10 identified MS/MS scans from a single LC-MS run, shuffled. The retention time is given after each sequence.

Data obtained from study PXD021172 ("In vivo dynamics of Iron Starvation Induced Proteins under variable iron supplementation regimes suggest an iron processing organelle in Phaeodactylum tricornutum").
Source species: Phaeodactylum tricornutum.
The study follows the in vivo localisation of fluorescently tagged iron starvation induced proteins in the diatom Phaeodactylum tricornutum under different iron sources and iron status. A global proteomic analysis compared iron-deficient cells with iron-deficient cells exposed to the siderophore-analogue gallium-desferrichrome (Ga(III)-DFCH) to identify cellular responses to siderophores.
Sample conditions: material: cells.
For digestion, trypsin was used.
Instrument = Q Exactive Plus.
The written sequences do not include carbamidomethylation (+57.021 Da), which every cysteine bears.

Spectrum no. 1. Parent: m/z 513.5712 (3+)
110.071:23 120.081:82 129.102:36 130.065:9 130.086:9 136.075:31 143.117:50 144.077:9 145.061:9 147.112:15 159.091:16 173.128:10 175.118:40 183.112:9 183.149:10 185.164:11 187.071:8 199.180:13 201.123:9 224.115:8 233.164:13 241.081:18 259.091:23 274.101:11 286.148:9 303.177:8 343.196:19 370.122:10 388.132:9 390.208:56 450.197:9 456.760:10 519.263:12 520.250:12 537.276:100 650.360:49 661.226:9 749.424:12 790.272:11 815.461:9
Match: SGEEEEEVLFSQR, 0.99
Interpreted peaks: 537.276 = y4; 120.081 = Imm-F; 390.208 = y3; 650.360 = y5; 175.118 = y1; 259.091 = int EE; 241.081 = int EE-H2O; 520.250 = y4-NH3; 749.424 = y6; 519.263 = y4-H2O; 790.272 = b7; 274.101 = b3; 370.122 = int EEE-H2O; 286.148 = y2-NH3; 388.132 = int EEE; 145.061 = b2; 661.226 = b6; 187.071 = int GE; 303.177 = y2
RT (min): 43.9

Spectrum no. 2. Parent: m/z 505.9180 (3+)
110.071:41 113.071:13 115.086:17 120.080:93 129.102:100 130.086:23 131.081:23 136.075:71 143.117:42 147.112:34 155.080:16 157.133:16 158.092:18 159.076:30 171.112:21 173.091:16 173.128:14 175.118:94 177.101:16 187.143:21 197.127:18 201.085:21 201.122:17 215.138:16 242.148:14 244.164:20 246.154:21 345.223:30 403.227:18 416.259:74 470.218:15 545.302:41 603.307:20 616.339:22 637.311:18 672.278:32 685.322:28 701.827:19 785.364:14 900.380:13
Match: IENRGDVEAELDR, 0.99
Interpreted peaks: 175.118 = y1; 685.322 = b6; 603.307 = y5; 701.827 = y12++; 637.311 = y11++; 158.092 = y1-NH3; 403.227 = y3; 215.138 = a2
RT (min): 25.6

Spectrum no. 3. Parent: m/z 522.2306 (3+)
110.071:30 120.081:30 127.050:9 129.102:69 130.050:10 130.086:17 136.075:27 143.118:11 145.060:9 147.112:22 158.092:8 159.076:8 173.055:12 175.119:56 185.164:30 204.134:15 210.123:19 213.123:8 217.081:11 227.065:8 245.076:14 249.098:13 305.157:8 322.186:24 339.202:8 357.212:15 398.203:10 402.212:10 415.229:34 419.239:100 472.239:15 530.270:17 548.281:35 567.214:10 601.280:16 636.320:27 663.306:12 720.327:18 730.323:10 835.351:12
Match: KVEDEEDGDEPFR, 0.99
Interpreted peaks: 419.239 = y3; 175.119 = y1; 548.281 = y4; 120.081 = Imm-F; 322.186 = y2; 210.123 = y3++; 720.327 = y6; 530.270 = y4-H2O; 601.280 = b5; 357.212 = b3; 472.239 = b4; 245.076 = int ED; 173.055 = int DG; 835.351 = y7; 663.306 = y5; 217.081 = int ED-CO; 402.212 = y3-NH3; 730.323 = b6; 145.060 = int DG-CO; 339.202 = b3-H2O; 158.092 = y1-NH3; 227.065 = int ED-H2O; 305.157 = y2-NH3
RT (min): 22.6

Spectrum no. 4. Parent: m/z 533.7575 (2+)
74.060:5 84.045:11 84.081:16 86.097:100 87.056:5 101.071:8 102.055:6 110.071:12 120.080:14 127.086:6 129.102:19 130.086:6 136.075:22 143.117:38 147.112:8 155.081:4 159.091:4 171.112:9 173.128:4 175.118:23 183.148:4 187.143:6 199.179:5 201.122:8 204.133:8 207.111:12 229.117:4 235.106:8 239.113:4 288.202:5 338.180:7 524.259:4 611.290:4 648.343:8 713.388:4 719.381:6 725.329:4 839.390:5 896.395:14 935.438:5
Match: GLGNNSWYR, 0.99
Interpreted peaks: 86.097 = Imm-L/I; 143.117 = a2; 175.118 = y1; 136.075 = Imm-Y; 896.395 = y7; 171.112 = b2; 338.180 = y2; 87.056 = Imm-N; 611.290 = y4; 159.091 = Imm-W; 725.329 = y5; 524.259 = y3
RT (min): 33.1

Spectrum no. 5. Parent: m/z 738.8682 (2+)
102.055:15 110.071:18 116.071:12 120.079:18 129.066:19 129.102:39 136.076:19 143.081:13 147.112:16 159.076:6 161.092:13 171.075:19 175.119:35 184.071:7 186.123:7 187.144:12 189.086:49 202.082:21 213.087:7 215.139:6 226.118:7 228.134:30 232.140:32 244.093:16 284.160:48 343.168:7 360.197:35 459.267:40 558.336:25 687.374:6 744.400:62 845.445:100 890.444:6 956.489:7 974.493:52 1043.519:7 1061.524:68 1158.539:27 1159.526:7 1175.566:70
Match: STINSETGEVVQGR, 0.99
Interpreted peaks: 845.445 = y8; 1175.566 = y11; 1061.524 = y10; 744.400 = y7; 974.493 = y9; 189.086 = b2; 284.160 = b3-H2O; 459.267 = y4; 360.197 = y3; 175.119 = y1; 232.140 = y2; 228.134 = int IN; 1158.539 = y11-NH3; 558.336 = y5; 202.082 = int NS; 171.075 = b2-H2O; 102.055 = Imm-E; 161.092 = a2; 187.144 = int TI-CO; 956.489 = y9-H2O; 1043.519 = y10-H2O; 184.071 = int NS-H2O; 343.168 = y3-NH3; 687.374 = y6; 159.076 = int TG; 215.139 = int TI
RT (min): 24.9

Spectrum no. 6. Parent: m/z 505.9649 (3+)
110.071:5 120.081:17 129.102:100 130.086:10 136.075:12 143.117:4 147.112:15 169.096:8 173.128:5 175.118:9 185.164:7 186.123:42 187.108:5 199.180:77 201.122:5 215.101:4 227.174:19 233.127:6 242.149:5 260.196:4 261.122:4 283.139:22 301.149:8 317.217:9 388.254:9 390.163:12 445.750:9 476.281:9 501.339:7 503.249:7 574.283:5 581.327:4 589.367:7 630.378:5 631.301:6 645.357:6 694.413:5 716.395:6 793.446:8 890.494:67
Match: LIVDGKPYELAGLK, 0.99
Interpreted peaks: 129.102 = y1-H2O; 199.180 = a2; 890.494 = y8; 186.123 = int GK; 227.174 = b2; 147.112 = y1; 390.163 = int PYE; 136.075 = Imm-Y; 130.086 = y1-NH3; 445.750 = y8++; 388.254 = y4; 317.217 = y3; 301.149 = int DGK; 793.446 = y7; 501.339 = y5; 503.249 = int PYEL; 645.357 = y12++; 233.127 = int PY-CO; 631.301 = int PYELAG; 630.378 = y6; 187.108 = int VD-CO; 574.283 = int PYELA; 242.149 = int LAG; 215.101 = int VD; 261.122 = int PY; 260.196 = y2
RT (min): 47.6

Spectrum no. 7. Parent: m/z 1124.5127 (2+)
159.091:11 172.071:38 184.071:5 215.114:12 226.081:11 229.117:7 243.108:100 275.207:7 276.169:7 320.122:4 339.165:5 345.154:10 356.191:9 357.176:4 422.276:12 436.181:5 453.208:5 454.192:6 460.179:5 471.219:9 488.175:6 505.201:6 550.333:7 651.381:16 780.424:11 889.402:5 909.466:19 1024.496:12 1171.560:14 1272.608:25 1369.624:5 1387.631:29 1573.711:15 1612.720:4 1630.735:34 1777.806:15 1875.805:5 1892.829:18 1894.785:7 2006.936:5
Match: NGAIDFGWDTFDEETQFKK, 0.99
Interpreted peaks: 243.108 = b3; 172.071 = b2; 1630.735 = y13; 1387.631 = y11; 1272.608 = y10; 909.466 = y7; 1892.829 = y15; 651.381 = y5; 1777.806 = y14; 1573.711 = y12; 1171.560 = y9; 215.114 = a3; 1024.496 = y8; 422.276 = y3; 159.091 = Imm-W; 780.424 = y6; 226.081 = b3-NH3; 356.191 = b4; 471.219 = b5; 275.207 = y2; 276.169 = int FK; 550.333 = y4; 229.117 = int ID; 454.192 = b5-NH3; 460.179 = int GWDT; 1875.805 = y15-NH3; 453.208 = b5-H2O; 889.402 = y14++; 339.165 = b4-NH3; 1369.624 = y11-H2O; 357.176 = int GAID; 320.122 = int DFG; 1612.720 = y13-H2O
RT (min): 63.2

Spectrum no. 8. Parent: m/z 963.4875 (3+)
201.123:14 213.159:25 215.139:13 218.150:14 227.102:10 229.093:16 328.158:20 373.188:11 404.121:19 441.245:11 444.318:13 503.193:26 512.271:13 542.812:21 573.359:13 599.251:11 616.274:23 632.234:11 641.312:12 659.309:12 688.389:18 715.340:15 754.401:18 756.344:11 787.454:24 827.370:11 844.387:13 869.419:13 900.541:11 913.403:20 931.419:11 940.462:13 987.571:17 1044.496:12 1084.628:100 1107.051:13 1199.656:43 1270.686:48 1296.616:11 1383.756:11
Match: IVCNEVESLGDTSTLADPSIVDELIAK, 0.99
Interpreted peaks: 1084.628 = y10; 1270.686 = y12; 1199.656 = y11; 503.193 = int VCNE; 213.159 = b2; 787.454 = y7; 616.274 = b5; 542.812 = y10++; 913.403 = b8-H2O; 404.121 = int CNE; 688.389 = y6; 987.571 = y9; 715.340 = b6; 201.123 = y2-NH3; 218.150 = y2; 573.359 = y5; 444.318 = y4; 512.271 = int PSIVD; 215.139 = int TL; 844.387 = b7; 1044.496 = b9; 641.312 = int PSIVDE; 931.419 = b8; 900.541 = y8; 373.188 = b3; 599.251 = b5-NH3; 1383.756 = y13
RT (min): 78.8

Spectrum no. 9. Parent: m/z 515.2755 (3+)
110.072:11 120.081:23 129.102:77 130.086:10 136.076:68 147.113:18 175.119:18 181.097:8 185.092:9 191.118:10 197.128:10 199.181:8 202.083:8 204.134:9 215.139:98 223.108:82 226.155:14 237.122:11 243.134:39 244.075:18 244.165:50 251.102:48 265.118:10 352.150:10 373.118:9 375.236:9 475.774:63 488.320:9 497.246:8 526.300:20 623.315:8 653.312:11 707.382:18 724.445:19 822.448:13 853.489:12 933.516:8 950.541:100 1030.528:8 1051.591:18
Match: LESYTPENRPLPK, 0.99
Interpreted peaks: 950.541 = y8; 215.139 = a2; 223.108 = int SY-CO; 129.102 = y1-H2O; 136.076 = Imm-Y; 475.774 = y8++; 244.165 = y2; 251.102 = int SY; 243.134 = b2; 526.300 = y9++; 724.445 = y6; 147.113 = y1; 707.382 = int PENRPL; 1051.591 = y9; 226.155 = y2-H2O; 853.489 = y7; 237.122 = int YT-CO; 352.150 = int SYT; 265.118 = int YT; 130.086 = y1-NH3; 497.246 = int PENR; 933.516 = y8-NH3
RT (min): 24.5

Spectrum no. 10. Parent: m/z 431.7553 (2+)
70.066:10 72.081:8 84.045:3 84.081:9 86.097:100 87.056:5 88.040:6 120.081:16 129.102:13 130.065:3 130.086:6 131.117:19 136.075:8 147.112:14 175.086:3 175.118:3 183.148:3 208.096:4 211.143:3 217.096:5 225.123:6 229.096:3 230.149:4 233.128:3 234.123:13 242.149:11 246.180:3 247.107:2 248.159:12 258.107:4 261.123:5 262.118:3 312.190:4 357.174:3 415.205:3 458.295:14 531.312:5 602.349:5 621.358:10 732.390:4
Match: LQYPLTK, 0.98
Interpreted peaks: 86.097 = Imm-L/I; 458.295 = y4; 147.112 = y1; 129.102 = y1-H2O; 248.159 = y2; 242.149 = b2; 70.066 = Imm-P; 621.358 = y5; 84.081 = Imm-K-NH3; 136.075 = Imm-Y; 225.123 = b2-NH3; 130.086 = y1-NH3; 261.123 = int YP; 312.190 = int PLT; 732.390 = y6-NH3; 230.149 = y2-H2O; 233.128 = int YP-CO; 84.045 = Imm-Q-NH3; 211.143 = int PL; 183.148 = int PL-CO
RT (min): 29.1